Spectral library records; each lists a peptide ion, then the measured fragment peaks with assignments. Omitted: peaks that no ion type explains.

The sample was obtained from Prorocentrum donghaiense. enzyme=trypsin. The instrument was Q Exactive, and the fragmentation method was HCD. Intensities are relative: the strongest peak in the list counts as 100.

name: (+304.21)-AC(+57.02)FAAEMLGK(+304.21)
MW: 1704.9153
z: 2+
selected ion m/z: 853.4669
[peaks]
104.054=6 = Imm-M; 305.212=39 = tag ion; 348.254=16 = a1; 376.250=100 = b1; 379.144=5 = int C(+57.02)FA;
451.317=46 = y1; 508.348=39 = y2; 536.281=33 = b2; 621.425=15 = y3; 655.355=23 = a3;
683.347=30 = b3; 752.466=20 = y4; 754.386=41 = b4; 825.426=32 = b5; 881.512=6 = y5;
952.547=7 = y6; 954.465=61 = b6; 1023.588=8 = y7; 1085.508=29 = b7; 1198.597=17 = b8;
1330.684=5 = y9; 1331.689=6 = y9+i
Match confidence: 0.99

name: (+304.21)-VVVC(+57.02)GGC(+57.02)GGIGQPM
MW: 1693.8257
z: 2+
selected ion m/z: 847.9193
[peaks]
101.071=4 = Imm-Q; 133.043=4 = Imm-C(cam); 143.118=3 = int GI-CO; 150.058=9 = y1; 171.112=5 = int GI;
186.086=3 = int GQ; 218.059=2 = int C(+57.02)G; 247.110=100 = y2; 275.080=5 = int C(+57.02)GG; 305.209=8 = tag ion;
357.159=3 = y3-H2O; 376.283=4 = a1; 404.277=44 = b1; 475.348=2 = a2; 503.345=32 = b2;
574.408=2 = a3; 602.412=26 = b3; 734.443=1 = a4; 762.441=10 = b4; 819.458=4 = b5;
876.484=5 = b6; 1008.517=2 = a7; 1036.516=5 = b7; 1093.541=6 = b8; 1122.563=1 = a9;
1150.557=22 = b9; 1235.645=2 = a10; 1263.634=5 = b10; 1320.655=4 = b11; 1448.715=5 = b12
Match confidence: 0.99

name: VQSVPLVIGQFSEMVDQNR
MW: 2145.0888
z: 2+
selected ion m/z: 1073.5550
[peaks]
101.071=7 = Imm-Q; 158.093=4 = y1-NH3; 175.119=19 = y1; 183.149=34 = int PL-CO; 185.164=5 = int LV-CO;
186.087=5 = int GQ; 187.108=2 = int SV; 198.087=15 = int QS-H2O; 211.108=15 = b2-NH3; 211.144=59 = int PL;
213.158=4 = int LV; 216.097=5 = int QS; 228.134=61 = b2; 272.134=4 = y2-NH3; 289.162=5 = y2;
297.155=100 = b3-H2O; 310.212=47 = int VPL; 315.165=41 = b3; 396.224=16 = b4-H2O; 399.211=4 = y3-H2O;
400.195=6 = y3-NH3; 409.280=4 = int VPLV; 417.220=53 = y3; 423.295=7 = int PLVI; 515.221=2 = y4-NH3;
532.247=10 = y4; 631.313=6 = y5; 762.356=12 = y6; 891.395=7 = y7; 978.425=12 = y8;
1125.507=13 = y9; 1253.543=4 = y10; 1293.550=5 = y11-NH3; 1310.577=39 = y11; 1423.659=30 = y12;
1522.717=10 = y13; 1732.867=42 = y15
Match confidence: 0.99